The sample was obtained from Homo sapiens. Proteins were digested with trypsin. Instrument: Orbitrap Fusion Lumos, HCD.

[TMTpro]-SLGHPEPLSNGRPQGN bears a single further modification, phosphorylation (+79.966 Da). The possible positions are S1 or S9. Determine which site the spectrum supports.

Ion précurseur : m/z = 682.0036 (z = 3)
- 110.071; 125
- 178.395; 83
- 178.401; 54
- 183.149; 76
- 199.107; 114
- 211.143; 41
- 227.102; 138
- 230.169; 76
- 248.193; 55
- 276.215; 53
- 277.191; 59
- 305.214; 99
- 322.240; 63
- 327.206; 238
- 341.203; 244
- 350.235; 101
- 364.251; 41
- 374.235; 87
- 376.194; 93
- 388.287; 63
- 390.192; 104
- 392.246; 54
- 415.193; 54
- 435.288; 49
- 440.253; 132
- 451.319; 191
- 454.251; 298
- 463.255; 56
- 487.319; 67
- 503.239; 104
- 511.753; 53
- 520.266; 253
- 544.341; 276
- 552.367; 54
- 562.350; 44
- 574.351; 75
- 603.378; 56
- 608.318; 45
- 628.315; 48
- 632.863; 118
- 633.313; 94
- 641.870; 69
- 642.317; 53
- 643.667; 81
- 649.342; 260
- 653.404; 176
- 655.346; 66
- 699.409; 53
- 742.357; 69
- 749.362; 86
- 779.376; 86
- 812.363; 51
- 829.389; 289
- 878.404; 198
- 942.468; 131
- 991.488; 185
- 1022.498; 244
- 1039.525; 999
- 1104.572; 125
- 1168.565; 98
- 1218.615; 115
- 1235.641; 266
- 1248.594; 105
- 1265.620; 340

y8 at 829.389, y10 at 1039.525 and y12 at 1265.620: consistent with S1, not with S9. The modification is assigned to S1: [TMTpro]-S[Phospho]LGHPEPLSNGRPQGN.

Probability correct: 99%
Matched peaks: 415.193 -> y4, 628.315 -> y6, 742.357 -> y7, 829.389 -> y8, 942.468 -> y9, 1039.525 -> y10, 520.266 -> y10²⁺, 1168.565 -> y11, 1265.620 -> y12, 633.313 -> y12²⁺, 642.317 -> b3, 779.376 -> b4, 390.192 -> b4²⁺, 503.239 -> b6²⁺, 812.363 -> y8-NH3, 1022.498 -> y10-NH3, 511.753 -> y10-NH3²⁺, 1248.594 -> y12-NH3, 487.319 -> b2-H3PO4, 544.341 -> b3-H3PO4, 341.203 -> b4-H3PO4²⁺, 454.251 -> b6-H3PO4²⁺, 649.342 -> precursor-H3PO4³⁺, 183.149 -> int. PL-CO, 199.107 -> int. PE-CO, 211.143 -> int. PL, 227.102 -> int. PE, 110.071 -> Imm-H, 305.214 -> whole tag